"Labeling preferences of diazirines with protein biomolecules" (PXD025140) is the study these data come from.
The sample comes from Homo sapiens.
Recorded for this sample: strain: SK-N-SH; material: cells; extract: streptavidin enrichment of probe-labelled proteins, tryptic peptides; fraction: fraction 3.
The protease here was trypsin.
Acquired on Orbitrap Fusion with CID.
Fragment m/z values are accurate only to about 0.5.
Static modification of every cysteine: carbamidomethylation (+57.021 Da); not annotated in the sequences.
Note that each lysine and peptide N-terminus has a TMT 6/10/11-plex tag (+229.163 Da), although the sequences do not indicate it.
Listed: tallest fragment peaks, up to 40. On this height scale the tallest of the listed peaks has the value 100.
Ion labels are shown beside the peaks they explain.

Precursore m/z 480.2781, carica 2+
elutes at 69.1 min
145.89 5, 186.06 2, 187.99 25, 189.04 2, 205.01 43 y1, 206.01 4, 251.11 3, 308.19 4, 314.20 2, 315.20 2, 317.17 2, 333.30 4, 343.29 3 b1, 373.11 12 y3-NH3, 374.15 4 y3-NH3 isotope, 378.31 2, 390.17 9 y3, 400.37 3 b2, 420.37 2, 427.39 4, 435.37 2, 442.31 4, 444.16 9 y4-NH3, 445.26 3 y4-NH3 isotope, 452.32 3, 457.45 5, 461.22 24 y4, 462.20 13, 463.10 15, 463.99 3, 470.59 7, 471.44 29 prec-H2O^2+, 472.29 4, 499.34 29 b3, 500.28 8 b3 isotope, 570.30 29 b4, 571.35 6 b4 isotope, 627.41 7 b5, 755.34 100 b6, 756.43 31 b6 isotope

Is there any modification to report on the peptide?
Nope.

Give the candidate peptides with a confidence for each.
LGVAGQW - 99%